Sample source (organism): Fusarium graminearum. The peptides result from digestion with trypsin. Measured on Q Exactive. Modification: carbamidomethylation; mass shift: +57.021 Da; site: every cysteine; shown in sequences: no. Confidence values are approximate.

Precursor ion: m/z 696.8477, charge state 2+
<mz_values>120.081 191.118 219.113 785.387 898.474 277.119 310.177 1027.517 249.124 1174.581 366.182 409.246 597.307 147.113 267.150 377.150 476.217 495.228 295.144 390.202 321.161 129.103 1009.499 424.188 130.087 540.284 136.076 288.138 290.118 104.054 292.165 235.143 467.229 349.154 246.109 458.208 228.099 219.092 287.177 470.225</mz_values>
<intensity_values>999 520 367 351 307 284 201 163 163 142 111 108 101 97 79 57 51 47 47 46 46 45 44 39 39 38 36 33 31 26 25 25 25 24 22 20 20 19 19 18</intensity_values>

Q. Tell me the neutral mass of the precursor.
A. The m/z less the proton mass (1.00728), all multiplied by 2, is 1391.681 Da.

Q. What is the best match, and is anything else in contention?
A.
* AFFELSTGMVYK, 99%

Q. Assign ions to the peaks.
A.
* 147.113 = y1
* 310.177 = y2
* 409.246 = y3
* 540.284 = y4
* 597.307 = y5
* 785.387 = y7
* 898.474 = y8
* 1027.517 = y9
* 1174.581 = y10
* 219.113 = b2
* 366.182 = b3
* 495.228 = b4
* 129.103 = y1-18
* 130.087 = y1-17
* 292.165 = y2-18
* 1009.499 = y9-18
* 191.118 = a2
* 467.229 = a4
* 228.099 = int. STG-18
* 246.109 = int. STG
* 249.124 = int. FE-28
* 267.150 = int. FF-28
* 277.119 = int. FE
* 288.138 = int. GMV
* 290.118 = int. TGM
* 295.144 = int. FF
* 377.150 = int. STGM
* 390.202 = int. FEL
* 424.188 = int. FFE
* 104.054 = M immonium
* 120.081 = F immonium
* 136.076 = Y immonium